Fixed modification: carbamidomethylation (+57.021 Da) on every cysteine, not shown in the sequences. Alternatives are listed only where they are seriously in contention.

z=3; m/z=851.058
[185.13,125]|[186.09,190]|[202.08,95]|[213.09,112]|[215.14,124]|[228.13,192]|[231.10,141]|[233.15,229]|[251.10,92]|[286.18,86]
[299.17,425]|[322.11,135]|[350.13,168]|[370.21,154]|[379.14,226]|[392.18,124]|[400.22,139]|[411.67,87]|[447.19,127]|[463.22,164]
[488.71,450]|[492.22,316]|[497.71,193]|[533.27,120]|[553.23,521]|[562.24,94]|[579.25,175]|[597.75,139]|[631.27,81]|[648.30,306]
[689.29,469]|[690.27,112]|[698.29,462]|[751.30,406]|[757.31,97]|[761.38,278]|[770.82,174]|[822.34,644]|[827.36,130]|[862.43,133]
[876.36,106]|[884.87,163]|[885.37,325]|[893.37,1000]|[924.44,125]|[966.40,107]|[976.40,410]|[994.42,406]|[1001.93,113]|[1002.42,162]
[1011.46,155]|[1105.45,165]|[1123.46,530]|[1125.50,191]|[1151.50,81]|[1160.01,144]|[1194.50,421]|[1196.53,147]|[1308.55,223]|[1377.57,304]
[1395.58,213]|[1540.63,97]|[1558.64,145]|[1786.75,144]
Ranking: no peptide assigned

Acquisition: The sample: organism: Synechococcus; treatment: cyanophage infection. Enzymatic digestion was performed using trypsin. Instrument: Q Exactive, HCD.